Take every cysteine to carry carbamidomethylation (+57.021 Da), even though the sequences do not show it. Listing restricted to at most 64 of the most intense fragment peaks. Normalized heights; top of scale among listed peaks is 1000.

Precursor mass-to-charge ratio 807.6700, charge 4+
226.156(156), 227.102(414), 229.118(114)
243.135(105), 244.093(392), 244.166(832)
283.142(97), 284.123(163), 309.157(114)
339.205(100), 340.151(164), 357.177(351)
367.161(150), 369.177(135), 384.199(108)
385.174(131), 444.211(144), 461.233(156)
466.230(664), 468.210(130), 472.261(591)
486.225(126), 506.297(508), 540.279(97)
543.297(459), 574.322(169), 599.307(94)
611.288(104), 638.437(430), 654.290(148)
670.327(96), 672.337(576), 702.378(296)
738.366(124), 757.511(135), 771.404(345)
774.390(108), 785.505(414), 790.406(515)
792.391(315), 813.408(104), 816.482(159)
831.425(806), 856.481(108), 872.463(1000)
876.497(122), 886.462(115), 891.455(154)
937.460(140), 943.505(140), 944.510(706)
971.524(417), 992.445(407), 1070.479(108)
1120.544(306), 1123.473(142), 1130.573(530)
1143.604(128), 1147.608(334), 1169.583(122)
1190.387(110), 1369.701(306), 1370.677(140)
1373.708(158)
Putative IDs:
#1 KYTLPPGVDPTQVSSSLSPEGTLTVEAPMPK at M+1 [medium]
#2 KYTLPPGVDPTQ[Deamidated]VSSSLSPEGTLTVEAPMPK [very low]
Protein match: Heat shock protein beta-1 (HSPB1, P04792) | Protein positions: 141-171 | Taxon: Homo sapiens | Neutral mass: 3226.651 Da (M+1 peak)
Annotated peaks, assuming the first:
244.166: y2 +PK
472.261: y4 +PM
543.297: y5 +A
672.337: y6 +E
771.404: y7 +V
872.463: y8 +T
1143.604: y11 +GTL
1369.701: y13 +PE
506.297: b4
856.481: b8
971.524: b9 +D
226.156: y2-H2O
1169.583: b23-NH3²⁺
284.123: int. PEG
369.177: int. PGVD
385.174: int. PEGT
466.230: int. PPGVD
599.307: int. PEGTLT

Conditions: Sample from Homo sapiens. Recorded for this sample: material: colon mucosa biopsy (sigmoid); clinical group: healthy control; method: nanoLC C18, Q Exactive Plus, positive DDA, label-free. Proteolytic enzyme: trypsin. Ion dissociation was performed by HCD.